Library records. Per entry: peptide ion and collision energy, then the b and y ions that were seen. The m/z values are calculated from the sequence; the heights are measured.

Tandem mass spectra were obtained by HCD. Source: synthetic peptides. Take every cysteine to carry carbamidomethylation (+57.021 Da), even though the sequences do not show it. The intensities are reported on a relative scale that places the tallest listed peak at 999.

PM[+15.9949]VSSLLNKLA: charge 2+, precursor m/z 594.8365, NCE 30
(203.139 : 175) y_2
(245.095 : 793) b_2
(331.234 : 196) y_3
(344.164 : 453) b_3
(431.196 : 175) b_4
(445.277 : 124) y_4
(493.771 : 93) b_9^2
(518.228 : 72) b_5
(546.310 : 10) y_10^2
(550.313 : 999) b_10^2
(558.361 : 82) y_5
(631.312 : 340) b_6
(671.445 : 31) y_6
(744.396 : 340) b_7
(758.477 : 62) y_7
(845.509 : 196) y_8
(858.439 : 309) b_8
(944.578 : 227) y_9
(986.534 : 175) b_9
(1091.613 : 72) y_10

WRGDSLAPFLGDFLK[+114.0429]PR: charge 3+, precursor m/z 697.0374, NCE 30
(175.119 : 30) y_1
(272.172 : 300) y_2
(314.200 : 10) y_4^2
(387.735 : 30) y_5^2
(393.698 : 40) b_7^2
(442.225 : 240) b_8^2
(445.248 : 10) y_6^2
(473.759 : 20) y_7^2
(514.310 : 260) y_3
(515.236 : 30) b_4
(515.759 : 70) b_9^2
(572.301 : 50) b_10^2
(600.812 : 20) b_11^2
(602.268 : 30) b_5
(627.394 : 260) y_4
(652.362 : 230) y_10^2
(658.325 : 20) b_12^2
(687.880 : 20) y_11^2
(715.352 : 150) b_6
(731.859 : 10) b_13^2
(774.462 : 230) y_5
(786.389 : 999) b_7
(788.401 : 90) b_14^2
(889.489 : 180) y_6
(909.470 : 10) b_15^2
(946.510 : 879) y_7
(1030.510 : 390) b_9
(1059.595 : 260) y_8
(1143.595 : 40) b_10
(1200.616 : 10) b_11
(1206.663 : 70) y_9
(1303.716 : 60) y_10
(1315.643 : 40) b_12

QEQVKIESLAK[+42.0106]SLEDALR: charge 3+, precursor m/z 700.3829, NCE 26
(175.119 : 50) y_1
(258.108 : 60) b_2
(288.203 : 20) y_2
(358.701 : 20) y_6^2
(359.240 : 80) y_3
(386.167 : 30) b_3
(402.217 : 10) y_7^2
(474.267 : 150) y_4
(485.235 : 40) b_4
(487.269 : 250) y_8^2
(522.788 : 100) y_9^2
(528.290 : 20) b_9^2
(563.809 : 30) b_10^2
(579.330 : 20) y_10^2
(603.310 : 440) y_5
(648.862 : 120) b_11^2
(692.378 : 60) b_12^2
(716.394 : 370) y_6
(726.414 : 40) b_6
(803.426 : 999) y_7
(807.957 : 80) y_14^2
(813.441 : 20) b_14^2
(855.457 : 40) b_7
(857.491 : 50) y_15^2
(921.520 : 90) y_16^2
(942.489 : 40) b_8
(973.531 : 370) y_8
(986.042 : 20) y_17^2
(1044.568 : 230) y_9
(1055.573 : 70) b_9
(1126.610 : 280) b_10

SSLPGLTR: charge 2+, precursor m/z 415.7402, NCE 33
(175.071 : 70) b_2
(175.119 : 280) y_1
(272.166 : 320) y_5^2
(276.167 : 30) y_2
(389.251 : 30) y_3
(446.272 : 230) y_4
(543.325 : 999) y_5
(656.409 : 60) y_6
(743.441 : 10) y_7

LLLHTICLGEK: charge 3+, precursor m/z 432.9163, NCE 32
(147.113 : 240) y_1
(227.175 : 150) b_2
(239.163 : 10) b_4^2
(276.155 : 70) y_2
(289.687 : 20) b_5^2
(333.177 : 310) y_3
(346.229 : 50) b_6^2
(446.261 : 210) y_4
(477.318 : 30) b_4
(479.245 : 999) y_8^2
(535.787 : 260) y_9^2
(578.366 : 70) b_5
(592.329 : 200) y_10^2
(606.292 : 370) y_5
(691.450 : 20) b_6
(719.376 : 290) y_6
(820.423 : 849) y_7
(851.481 : 30) b_7
(957.482 : 200) y_8

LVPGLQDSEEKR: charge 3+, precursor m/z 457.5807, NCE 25
(175.119 : 12) y_1
(213.160 : 125) b_2
(303.214 : 25) y_2
(324.669 : 50) y_5^2
(502.754 : 25) y_8^2
(531.265 : 100) y_9^2
(579.791 : 999) y_10^2
(648.331 : 25) y_5
(763.358 : 25) y_6
(891.417 : 12) y_7

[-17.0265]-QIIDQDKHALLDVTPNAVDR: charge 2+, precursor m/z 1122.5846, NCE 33
(175.119 : 609) y_1
(290.146 : 90) y_2
(338.207 : 160) b_3
(389.214 : 40) y_3
(453.234 : 140) b_4
(460.251 : 110) y_4
(581.293 : 30) b_5
(671.347 : 639) y_6
(696.320 : 40) b_6
(710.881 : 160) y_13^2
(772.395 : 410) y_7
(774.928 : 320) y_14^2
(832.442 : 90) y_15^2
(871.463 : 819) y_8
(896.471 : 160) y_16^2
(953.984 : 90) y_17^2
(961.474 : 30) b_8
(986.490 : 559) y_9
(1010.527 : 40) y_18^2
(1032.511 : 360) b_9
(1099.574 : 619) y_10
(1145.595 : 220) b_10
(1212.658 : 659) y_11
(1258.679 : 170) b_11
(1283.695 : 999) y_12
(1373.706 : 200) b_12
(1420.754 : 779) y_13
(1472.774 : 80) b_13
(1548.849 : 80) y_14
(1573.822 : 80) b_14
(1663.876 : 70) y_15

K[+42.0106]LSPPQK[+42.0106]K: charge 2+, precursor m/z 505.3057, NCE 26
(147.113 : 130) y_1
(284.197 : 420) b_2
(317.218 : 50) y_2
(320.195 : 10) y_5^2
(363.711 : 20) y_6^2
(371.229 : 360) b_3
(445.277 : 10) y_3
(542.330 : 120) y_4
(565.334 : 10) b_5
(639.382 : 579) y_5
(693.393 : 10) b_6
(726.414 : 999) y_6
(839.499 : 90) y_7
(863.499 : 40) b_7